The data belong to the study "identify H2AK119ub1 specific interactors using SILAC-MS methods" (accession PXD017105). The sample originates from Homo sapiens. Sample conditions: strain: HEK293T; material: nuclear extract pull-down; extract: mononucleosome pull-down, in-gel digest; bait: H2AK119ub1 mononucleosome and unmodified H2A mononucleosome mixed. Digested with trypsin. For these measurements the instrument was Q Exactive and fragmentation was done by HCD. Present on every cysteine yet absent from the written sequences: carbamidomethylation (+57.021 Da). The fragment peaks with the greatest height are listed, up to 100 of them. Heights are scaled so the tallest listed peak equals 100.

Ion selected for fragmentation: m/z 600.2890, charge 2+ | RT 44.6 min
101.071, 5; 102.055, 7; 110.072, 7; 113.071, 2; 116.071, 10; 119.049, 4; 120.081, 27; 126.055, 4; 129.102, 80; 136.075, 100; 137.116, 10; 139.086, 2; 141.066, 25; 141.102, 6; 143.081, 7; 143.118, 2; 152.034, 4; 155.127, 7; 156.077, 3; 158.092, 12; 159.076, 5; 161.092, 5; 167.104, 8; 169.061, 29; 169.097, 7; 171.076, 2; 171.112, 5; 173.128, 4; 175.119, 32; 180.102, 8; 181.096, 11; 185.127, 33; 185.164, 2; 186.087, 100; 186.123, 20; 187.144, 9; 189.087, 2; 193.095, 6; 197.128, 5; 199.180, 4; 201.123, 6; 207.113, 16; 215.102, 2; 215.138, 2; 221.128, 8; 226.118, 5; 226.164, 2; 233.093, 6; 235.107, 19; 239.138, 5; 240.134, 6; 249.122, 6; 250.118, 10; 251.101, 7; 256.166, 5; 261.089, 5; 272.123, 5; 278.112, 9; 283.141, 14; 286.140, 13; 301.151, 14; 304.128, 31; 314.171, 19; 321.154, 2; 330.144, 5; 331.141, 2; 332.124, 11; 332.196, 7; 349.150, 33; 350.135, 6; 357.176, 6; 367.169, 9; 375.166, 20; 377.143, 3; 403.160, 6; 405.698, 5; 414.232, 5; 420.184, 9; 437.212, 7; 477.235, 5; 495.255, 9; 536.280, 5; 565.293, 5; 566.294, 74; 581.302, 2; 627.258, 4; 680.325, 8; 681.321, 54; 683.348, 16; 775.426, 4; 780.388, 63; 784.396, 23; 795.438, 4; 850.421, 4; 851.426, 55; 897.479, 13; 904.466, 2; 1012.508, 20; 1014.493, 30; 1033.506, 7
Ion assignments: Imm-F (120.081) | Imm-Y (136.075) | AV-CO internal (143.118) | a2 (158.092) | b2-NH3 (169.061) | AV internal (171.112) | y1 (185.127) | b2 (186.087) | YA-CO internal (207.113) | VD internal (215.102) | YA internal (235.107) | NY-CO internal (250.118) | NY internal (278.112) | AVD internal (286.140) | a3 (321.154) | b3-H2O (331.141) | b3-NH3 (332.124) | y2 (332.196) | b3 (349.150) | DAY internal (350.135) | AVDA internal (357.176) | b4-NH3 (403.160) | b4 (420.184) | y3 (495.255) | y4 (566.294) | y5 (681.321) | y6 (780.388) | y7 (851.426) | y8 (1014.493)
Proposed sequence: ANYAVDAYFR(+10.01) (99%)
Chemical formula: C49[13C]6H76N10[15N]4O16
Theoretical neutral mass: 1198.5646 Da
Precursor error: -1.0 ppm
Explained intensity: 54%
Precursor neutral mass: 1198.563 Da